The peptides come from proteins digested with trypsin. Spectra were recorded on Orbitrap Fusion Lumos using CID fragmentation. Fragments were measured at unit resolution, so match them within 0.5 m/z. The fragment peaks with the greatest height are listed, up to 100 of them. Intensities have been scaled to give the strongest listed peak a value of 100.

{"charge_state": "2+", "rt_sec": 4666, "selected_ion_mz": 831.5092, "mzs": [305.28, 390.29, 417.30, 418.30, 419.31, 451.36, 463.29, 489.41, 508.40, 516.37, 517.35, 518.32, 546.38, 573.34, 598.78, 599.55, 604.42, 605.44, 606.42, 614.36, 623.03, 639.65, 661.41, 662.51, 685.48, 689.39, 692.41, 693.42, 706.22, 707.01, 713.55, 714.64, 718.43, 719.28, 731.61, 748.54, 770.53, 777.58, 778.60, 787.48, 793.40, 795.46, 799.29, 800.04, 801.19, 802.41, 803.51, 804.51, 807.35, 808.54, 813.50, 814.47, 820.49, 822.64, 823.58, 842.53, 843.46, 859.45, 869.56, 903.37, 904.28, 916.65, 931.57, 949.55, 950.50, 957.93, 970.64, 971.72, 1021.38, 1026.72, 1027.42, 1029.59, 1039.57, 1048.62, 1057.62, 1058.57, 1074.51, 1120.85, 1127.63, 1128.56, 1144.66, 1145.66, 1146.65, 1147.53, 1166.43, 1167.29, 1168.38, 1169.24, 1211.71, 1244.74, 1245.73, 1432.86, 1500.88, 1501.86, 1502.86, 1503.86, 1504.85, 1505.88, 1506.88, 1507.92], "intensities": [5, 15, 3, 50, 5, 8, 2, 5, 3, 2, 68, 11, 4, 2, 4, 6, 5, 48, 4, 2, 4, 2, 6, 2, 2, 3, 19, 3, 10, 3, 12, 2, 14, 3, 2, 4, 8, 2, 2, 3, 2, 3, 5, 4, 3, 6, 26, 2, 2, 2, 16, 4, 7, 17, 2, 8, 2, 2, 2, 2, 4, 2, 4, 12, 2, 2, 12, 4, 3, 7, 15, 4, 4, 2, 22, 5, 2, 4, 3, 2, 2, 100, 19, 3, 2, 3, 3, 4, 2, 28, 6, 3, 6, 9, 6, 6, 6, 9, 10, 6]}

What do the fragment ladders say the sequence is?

The precursor ion at m/z 831.5092 carries charge 2+, so its neutral mass is 1661.004 Da.

Reading from the C-terminal end, the y series starts at water plus a proton (19.018):
y1 451.36: +432.34 = K(+304.21)
y2 508.40: +57.04 = G
y3 605.44: +97.04 = P
y4 692.41: +86.97 = S
y5 820.49: +128.08 = Q
y6 949.55: +129.06 = E
y7 1048.62: +99.07 = V
y8 1145.66: +97.04 = P
y9 1244.74: +99.08 = V
Remainder from the last y ion to MH+: 417.27 = L/I with the terminal +304.21

b series, read from the N-terminus, beginning at a proton (1.007):
b1 418.30: +417.29 = L/I with the terminal +304.21
b2 517.35: +99.05 = V
b3 614.36: +97.01 = P
b4 713.55: +99.19 = V
b5 842.53: +128.98 = E
b6 970.64: +128.11 = Q
b7 1057.62: +86.98 = S
b9 1211.71: +154.09 = a gap that may be G + P (this step gives no order)
From the last b ion to the whole peptide (MH+, less water): 432.29 = K(+304.21)

Peptide: (+304.21)-IVPVEQSPGK(+304.21) | calculated mass: 1661.001 Da. The ladders do not distinguish L from I.

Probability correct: 99%
Fragment assignments:
1145.66	y8
517.35	b2
418.30	b1
605.44	y3
1244.74	y9
803.51	y5-NH3
1057.62	b7
692.41	y4
1146.65	y8 isotope
822.64	parent-H2O²⁺
390.29	a1
970.64	b6
713.55	b4
949.55	y6
518.32	b2 isotope
451.36	y1
842.53	b5
820.49	y5
1245.73	y9 isotope
802.41	y5-H2O
1058.57	b7 isotope
419.31	b1 isotope
489.41	a2
606.42	y3 isotope
1039.57	b7-H2O
971.72	b6 isotope
931.57	y6-H2O
1127.63	y8-H2O
693.42	y4 isotope
508.40	y2
1211.71	b9
685.48	a4
714.64	b4 isotope
614.36	b3
804.51	y5-NH3 isotope
1048.62	y7
843.46	b5 isotope
950.50	y6 isotope